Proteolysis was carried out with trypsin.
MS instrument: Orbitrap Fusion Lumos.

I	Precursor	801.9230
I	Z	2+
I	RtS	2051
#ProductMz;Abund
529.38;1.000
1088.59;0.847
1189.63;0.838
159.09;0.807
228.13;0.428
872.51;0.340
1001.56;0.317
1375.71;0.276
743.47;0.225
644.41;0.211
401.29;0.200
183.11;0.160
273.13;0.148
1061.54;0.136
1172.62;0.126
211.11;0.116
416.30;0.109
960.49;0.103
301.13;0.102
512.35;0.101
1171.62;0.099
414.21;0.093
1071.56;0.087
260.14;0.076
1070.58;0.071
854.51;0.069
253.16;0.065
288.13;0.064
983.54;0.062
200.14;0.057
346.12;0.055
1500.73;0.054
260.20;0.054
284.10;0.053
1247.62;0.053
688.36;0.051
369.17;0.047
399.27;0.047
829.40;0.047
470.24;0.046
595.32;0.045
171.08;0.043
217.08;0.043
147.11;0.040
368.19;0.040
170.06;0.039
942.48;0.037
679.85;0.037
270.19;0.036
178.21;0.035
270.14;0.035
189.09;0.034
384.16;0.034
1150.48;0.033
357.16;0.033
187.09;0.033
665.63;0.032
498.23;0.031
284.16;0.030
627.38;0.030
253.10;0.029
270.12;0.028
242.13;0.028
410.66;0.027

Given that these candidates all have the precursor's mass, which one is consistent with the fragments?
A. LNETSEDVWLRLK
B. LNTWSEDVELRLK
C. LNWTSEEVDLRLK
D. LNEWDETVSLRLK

Choose C, LNWTSEEVDLRLK.

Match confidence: 99%
Ion assignments: y1 at 147.11; Imm-W at 159.09; TS-H2O internal at 171.08; TS internal at 189.09; a2 at 200.14; b2-NH3 at 211.11; SE internal at 217.08; b2 at 228.13; WT-CO internal at 260.14; y2 at 260.20; WT-H2O internal at 270.12; LR internal at 270.19; NW-CO internal at 273.13; WT internal at 288.13; NW internal at 301.13; SEE internal at 346.12; y3-NH3 at 399.27; b3 at 414.21; y3 at 416.30; b4-NH3 at 498.23; y4-NH3 at 512.35; y4 at 529.38; y10++ at 595.32; y5-NH3 at 627.38; y5 at 644.41; y11-NH3++ at 679.85; y11++ at 688.36; y6 at 743.47; y7-H2O at 854.51; y7 at 872.51; y8-H2O at 983.54; y8 at 1001.56; y9-H2O at 1070.58; y9-NH3 at 1071.56; y9 at 1088.59; y10-H2O at 1171.62; y10-NH3 at 1172.62; y10 at 1189.63; y11 at 1375.71